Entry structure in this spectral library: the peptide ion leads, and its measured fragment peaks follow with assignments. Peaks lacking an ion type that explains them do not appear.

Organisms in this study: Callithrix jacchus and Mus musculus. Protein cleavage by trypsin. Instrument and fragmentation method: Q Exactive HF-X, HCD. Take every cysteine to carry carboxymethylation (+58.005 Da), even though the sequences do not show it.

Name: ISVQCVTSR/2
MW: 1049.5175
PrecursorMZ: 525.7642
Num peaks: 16
74.060 15 imm(T)
84.045 9 imm(Q-NH3)
86.097 100 imm(L/I)
101.071 18 imm(Q)
173.128 16 a2
175.119 13 y1
183.113 7 b2-H2O
201.123 17 b2
282.181 6 b3-H2O
363.200 4 y3
367.166 3 y6-H2O++
623.282 24 y5
734.314 4 y6-NH3
751.340 18 y6
850.404 9 y7
937.438 10 y8
Match probability: 99%

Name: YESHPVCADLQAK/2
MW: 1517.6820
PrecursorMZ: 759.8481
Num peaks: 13
110.072 88 imm(H)
129.102 78 y1-H2O
130.086 26 y1-NH3
136.075 48 imm(Y)
147.112 43 y1
218.148 46 y2
459.287 24 y4
489.205 33 a4
499.191 12 b4-H2O
517.196 29 b4
713.317 12 b6
1002.493 100 y9
1060.391 29 b9
Match probability: 99%

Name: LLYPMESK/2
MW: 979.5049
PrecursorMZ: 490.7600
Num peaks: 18
70.065 41 imm(P)
84.045 9 imm(E-H2O)
84.081 22 imm(K-NH3)
86.097 100 imm(L/I)
102.055 10 imm(E)
104.053 5 imm(M)
129.102 30 y1-H2O
130.086 7 y1-NH3
136.076 31 imm(Y)
147.112 15 y1
199.180 19 a2
227.175 8 b2
234.145 5 y2
345.180 2 y3-H2O
358.140 3 internal PME
363.185 3 y3
591.278 9 y5
754.342 5 y6
Match probability: 98%

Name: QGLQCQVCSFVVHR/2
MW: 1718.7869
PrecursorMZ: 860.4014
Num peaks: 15
120.081 37 imm(F)
175.119 72 y1
282.145 28 b3-NH3
299.171 47 b3
312.179 46 y2
316.167 75 internal SFV-H2O
334.176 48 internal SFV
410.204 40 b4-NH3
411.251 36 y3
744.417 28 y6
851.391 59 precursor-H2O++
851.889 68 precursor-NH3++
905.444 100 y7
1004.493 39 y8
1293.571 45 y10
Match probability: 99%